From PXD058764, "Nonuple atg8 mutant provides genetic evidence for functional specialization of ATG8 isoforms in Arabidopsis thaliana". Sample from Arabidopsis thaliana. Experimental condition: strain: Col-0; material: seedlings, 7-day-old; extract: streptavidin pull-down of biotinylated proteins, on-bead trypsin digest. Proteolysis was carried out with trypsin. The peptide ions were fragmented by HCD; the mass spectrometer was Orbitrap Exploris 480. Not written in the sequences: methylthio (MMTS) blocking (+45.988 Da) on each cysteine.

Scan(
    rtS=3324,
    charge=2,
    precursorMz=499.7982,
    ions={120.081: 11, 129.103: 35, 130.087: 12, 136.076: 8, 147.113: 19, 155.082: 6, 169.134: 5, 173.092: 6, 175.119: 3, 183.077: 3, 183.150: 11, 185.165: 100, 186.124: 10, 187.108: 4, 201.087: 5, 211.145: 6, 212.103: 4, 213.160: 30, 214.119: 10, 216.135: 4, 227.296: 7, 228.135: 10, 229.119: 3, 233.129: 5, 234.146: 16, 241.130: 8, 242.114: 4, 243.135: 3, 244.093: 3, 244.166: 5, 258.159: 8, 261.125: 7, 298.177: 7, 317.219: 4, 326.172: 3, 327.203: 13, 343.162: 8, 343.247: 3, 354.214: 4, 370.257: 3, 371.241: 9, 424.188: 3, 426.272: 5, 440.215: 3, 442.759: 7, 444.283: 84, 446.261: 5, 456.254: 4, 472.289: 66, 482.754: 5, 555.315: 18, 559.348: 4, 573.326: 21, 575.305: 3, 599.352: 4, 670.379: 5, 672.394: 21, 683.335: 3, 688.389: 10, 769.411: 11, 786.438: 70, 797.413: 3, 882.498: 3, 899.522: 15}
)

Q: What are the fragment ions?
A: 147.113 [y(1)], 234.146 [y(2)], 444.283 [y(4)], 573.326 [y(5)], 672.394 [y(6)], 786.438 [y(7)], 899.522 [y(8)], 213.160 [b(2)], 327.203 [b(3)], 426.272 [b(4)], 555.315 [b(5)], 129.103 [y(1)-H2O], 130.087 [y(1)-NH3], 216.135 [y(2)-H2O], 769.411 [y(7)-NH3], 882.498 [y(8)-NH3], 185.165 [a(2)], 183.150 [internal PL-CO], 186.124 [internal NV-CO], 211.145 [internal PL], 214.119 [internal NV], 228.135 [internal LN], 229.119 [internal VE], 298.177 [internal PLS], 326.172 [internal VEP], 343.162 [internal NVE], 440.215 [internal NVEP]

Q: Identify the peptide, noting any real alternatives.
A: VLNVEPLSK
Certainty: 99%

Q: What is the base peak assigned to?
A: The m/z 185.165 peak is a(2), meaning the first 2 residues (VL), charge 1+, minus CO.

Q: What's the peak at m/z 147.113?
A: For m/z 147.113, the assignment is y(1): the last residue (K), charge 1+.

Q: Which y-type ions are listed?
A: y1, y2, y4, y5, y6, y7 and y8.